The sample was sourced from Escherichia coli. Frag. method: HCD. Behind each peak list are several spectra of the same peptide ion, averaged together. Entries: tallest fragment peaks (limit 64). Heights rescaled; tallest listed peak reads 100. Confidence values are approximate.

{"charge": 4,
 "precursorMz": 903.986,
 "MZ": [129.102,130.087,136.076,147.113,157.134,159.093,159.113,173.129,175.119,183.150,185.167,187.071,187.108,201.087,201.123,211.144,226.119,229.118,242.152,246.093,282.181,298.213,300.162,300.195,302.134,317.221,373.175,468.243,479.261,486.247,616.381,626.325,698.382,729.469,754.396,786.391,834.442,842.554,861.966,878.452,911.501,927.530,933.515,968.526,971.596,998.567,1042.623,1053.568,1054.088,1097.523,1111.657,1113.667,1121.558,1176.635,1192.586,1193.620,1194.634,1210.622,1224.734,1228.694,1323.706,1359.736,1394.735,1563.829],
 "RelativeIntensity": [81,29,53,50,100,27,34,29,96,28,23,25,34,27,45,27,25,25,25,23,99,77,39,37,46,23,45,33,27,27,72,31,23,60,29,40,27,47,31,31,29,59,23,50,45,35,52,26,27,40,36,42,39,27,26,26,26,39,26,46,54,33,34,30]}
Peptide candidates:
  LALVGDAAHTIHPLAGQGVN[+0.9840]LGFMDAAELIAELKR: 0.90
Elemental formula: C161H262N44O48S
Protein match: 2-octaprenylphenol hydroxylase (ubiI, P25535)
Location: 284-318
Ion assignments: 175.12 (y1 +R) | 616.38 (y5) | 729.47 (y6 +I) | 842.55 (y7 +L) | 971.60 (y8 +E) | 1042.62 (y9 +A) | 1113.67 (y10 +A) | 1228.69 (y11 +D) | 1359.74 (y12 +M) | 1563.83 (y14 +GF) | 298.21 (b3 +LAL) | 861.97 (b18++) | 911.50 (b19++ +V) | 1054.09 (b22++ +N[+0.9840]LG) | 1323.71 (y25-H2O++) | 157.13 (a2) | 242.15 (int LAG) | 282.18 (int PLA)